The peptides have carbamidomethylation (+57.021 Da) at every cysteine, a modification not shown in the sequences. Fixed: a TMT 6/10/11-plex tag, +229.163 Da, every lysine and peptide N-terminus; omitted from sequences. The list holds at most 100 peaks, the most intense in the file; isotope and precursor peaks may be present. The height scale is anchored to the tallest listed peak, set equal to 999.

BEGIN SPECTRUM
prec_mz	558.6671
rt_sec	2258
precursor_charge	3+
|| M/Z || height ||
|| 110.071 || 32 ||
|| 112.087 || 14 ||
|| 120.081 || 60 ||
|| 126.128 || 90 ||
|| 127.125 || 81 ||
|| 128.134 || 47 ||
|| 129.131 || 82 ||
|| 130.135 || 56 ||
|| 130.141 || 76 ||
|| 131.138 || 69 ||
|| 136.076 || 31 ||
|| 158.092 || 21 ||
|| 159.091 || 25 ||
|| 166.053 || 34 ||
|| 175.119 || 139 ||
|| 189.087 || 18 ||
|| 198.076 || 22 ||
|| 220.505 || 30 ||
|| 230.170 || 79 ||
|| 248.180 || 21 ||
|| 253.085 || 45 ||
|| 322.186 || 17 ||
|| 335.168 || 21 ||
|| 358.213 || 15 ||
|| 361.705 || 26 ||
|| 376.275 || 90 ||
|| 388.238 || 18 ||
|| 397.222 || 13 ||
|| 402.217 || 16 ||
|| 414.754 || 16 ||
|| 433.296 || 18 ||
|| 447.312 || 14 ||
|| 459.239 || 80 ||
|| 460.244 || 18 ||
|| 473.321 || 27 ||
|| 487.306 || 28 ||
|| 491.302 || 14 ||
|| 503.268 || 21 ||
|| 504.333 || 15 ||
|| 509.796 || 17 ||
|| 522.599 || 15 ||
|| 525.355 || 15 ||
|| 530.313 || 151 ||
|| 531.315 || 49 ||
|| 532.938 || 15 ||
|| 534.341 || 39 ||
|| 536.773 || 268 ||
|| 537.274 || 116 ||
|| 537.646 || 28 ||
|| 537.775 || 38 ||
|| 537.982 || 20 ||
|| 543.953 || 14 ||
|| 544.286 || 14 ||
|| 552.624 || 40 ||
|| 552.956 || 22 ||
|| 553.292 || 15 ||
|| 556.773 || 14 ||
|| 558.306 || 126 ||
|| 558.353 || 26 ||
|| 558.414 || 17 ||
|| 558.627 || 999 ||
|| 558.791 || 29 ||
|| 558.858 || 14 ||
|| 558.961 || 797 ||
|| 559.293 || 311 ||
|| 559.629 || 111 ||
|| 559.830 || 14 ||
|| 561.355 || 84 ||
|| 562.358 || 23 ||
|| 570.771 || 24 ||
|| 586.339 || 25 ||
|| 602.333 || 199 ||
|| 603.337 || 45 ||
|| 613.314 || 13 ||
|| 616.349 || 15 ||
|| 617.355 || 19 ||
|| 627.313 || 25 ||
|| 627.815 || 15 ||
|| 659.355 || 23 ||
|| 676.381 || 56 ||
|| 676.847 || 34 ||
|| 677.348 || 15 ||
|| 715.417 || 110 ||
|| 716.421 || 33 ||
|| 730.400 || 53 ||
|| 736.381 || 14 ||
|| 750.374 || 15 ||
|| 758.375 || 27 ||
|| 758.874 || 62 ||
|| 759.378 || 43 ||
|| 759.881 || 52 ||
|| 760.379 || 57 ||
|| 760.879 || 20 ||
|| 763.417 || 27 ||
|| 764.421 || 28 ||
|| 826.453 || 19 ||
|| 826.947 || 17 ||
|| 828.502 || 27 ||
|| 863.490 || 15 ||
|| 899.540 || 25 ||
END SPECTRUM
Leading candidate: TGDVILAVN(+0.98)GQK
Posterior probability: 99%
Elemental formula: C68[13C]8H130N16[15N]2O23
Calculated mass: 1672.9765 Da
Explained intensity: 22%
Cleavages seen: 10 of 11
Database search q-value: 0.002
Organism: Oceanidesulfovibrio marinus
Neutral mass: 1672.979 Da
Fragment ions: 602.33 (b4), 715.42 (b5), 376.28 (y1), 126.13 (reporter ion), 561.36 (y3), 129.13 (reporter ion), 127.13 (reporter ion), 230.17 (intact tag), 130.14 (reporter ion), 131.14 (reporter ion), 676.38 (y4), 130.14 (reporter ion), 128.13 (reporter ion), 603.34 (b4 iso1), 716.42 (b5 iso1), 487.31 (y2-NH3), 828.50 (b6), 899.54 (b7), 562.36 (y3 iso1), 659.36 (y4-NH3), 503.27 (b3), 388.24 (b2), 504.33 (y2)

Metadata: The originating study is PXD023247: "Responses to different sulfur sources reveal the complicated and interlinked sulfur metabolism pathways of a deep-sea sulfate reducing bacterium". The sample material stems from Oceanidesulfovibrio marinus. Sample details: run type: fraction series; strain: CS1; material: cells. Peptides were generated by digestion with trypsin. MS/MS on Q Exactive Plus, fragmentation by HCD.